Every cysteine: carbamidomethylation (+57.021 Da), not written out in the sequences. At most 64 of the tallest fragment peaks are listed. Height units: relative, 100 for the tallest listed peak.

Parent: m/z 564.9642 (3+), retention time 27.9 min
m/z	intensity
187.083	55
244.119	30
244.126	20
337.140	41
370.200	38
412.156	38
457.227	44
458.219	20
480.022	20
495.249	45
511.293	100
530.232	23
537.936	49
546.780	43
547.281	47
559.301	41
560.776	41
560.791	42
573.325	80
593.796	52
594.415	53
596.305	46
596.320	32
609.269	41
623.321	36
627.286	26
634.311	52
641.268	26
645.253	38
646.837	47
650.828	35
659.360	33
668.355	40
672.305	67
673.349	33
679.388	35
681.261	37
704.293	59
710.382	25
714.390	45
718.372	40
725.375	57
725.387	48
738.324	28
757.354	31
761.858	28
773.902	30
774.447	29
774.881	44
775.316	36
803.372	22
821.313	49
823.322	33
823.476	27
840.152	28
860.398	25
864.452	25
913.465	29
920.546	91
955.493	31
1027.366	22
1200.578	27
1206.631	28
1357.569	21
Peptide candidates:
#1 DKNWQTPLHVAAANK	99%
Molecular formula: C75H117N23O22 | Explained intensity: 27% | Bond coverage: 8 of 14 | Protein: Serine/threonine-protein phosphatase 6 regulatory ankyrin repeat subunit B (ANKRD44, Q8N8A2) | Position in protein: 104-118 | Protein's organism: Homo sapiens | Measured neutral mass: 1691.871 Da | Stretches of unproven order: D1-K2, W4-Q5, V10-N14
Explained peaks: 573.33 y6, 710.38 y7, 823.48 y8, 920.55 y9, 511.29 y10(2+), 668.36 y12(2+), 725.39 y13(2+), 244.13 b2, 672.31 b5, 560.78 b9(2+), 773.90 b14(2+), 659.36 y12-H2O(2+), 559.30 p-NH3(3+), 530.23 int(NWQT)

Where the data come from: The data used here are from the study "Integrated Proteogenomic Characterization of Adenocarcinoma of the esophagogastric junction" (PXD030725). Sample species: Homo sapiens. Sample details: material: esophagogastric junction tissue. Enzyme: trypsin. Instrument for these spectra: autoflex.